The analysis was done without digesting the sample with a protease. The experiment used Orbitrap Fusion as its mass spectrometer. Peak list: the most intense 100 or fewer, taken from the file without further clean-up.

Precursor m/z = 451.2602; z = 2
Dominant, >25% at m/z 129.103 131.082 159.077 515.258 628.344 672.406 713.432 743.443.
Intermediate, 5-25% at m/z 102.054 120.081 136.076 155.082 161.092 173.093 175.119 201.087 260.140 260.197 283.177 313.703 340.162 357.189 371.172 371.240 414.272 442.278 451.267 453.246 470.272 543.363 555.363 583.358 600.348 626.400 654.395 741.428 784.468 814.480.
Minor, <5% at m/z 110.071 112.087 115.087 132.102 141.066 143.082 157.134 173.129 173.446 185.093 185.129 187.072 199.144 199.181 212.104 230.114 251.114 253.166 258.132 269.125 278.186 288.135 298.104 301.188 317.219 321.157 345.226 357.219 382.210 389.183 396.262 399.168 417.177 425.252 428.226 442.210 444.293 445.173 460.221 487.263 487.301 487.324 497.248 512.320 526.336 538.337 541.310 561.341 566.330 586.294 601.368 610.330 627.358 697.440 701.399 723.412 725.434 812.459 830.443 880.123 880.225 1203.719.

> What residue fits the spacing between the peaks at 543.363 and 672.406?
Gap of 129.043 observed, consistent with residue mass 129.043 for glutamate (E).

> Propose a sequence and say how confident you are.
SAAERLLAA, probability 0.99

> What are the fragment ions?
102.054 [immonium E]; 112.087 [immonium R-NH3]; 131.082 [a2]; 141.066 [b2-H2O]; 143.082 [y2-H2O]; 157.134 [int LA-CO]; 159.077 [b2]; 161.092 [y2]; 173.093 [int AE-CO]; 185.129 [int LA]; 201.087 [int AE]; 212.104 [b3-H2O]; 230.114 [b3]; 258.132 [b5²⁺]; 357.189 [int AER]; 428.226 [int AAER]; 470.272 [int AERL]; 487.263 [a5]; 497.248 [b5-H2O]; 512.320 [int ERLL]; 515.258 [b5]; 526.336 [y5-NH3]; 543.363 [y5]; 600.348 [a6]; 610.330 [b6-H2O]; 628.344 [b6]; 654.395 [y6-H2O]; 672.406 [y6]; 713.432 [a7]; 723.412 [b7-H2O]; 725.434 [y7-H2O]; 741.428 [b7]; 743.443 [y7]; 784.468 [a8]; 812.459 [b8]; 814.480 [y8]

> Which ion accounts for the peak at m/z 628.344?
At m/z 628.344: b6, corresponding to the first 6 residues (SAAERL), charge 1+.

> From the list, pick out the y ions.
y2, y5, y6, y7 and y8.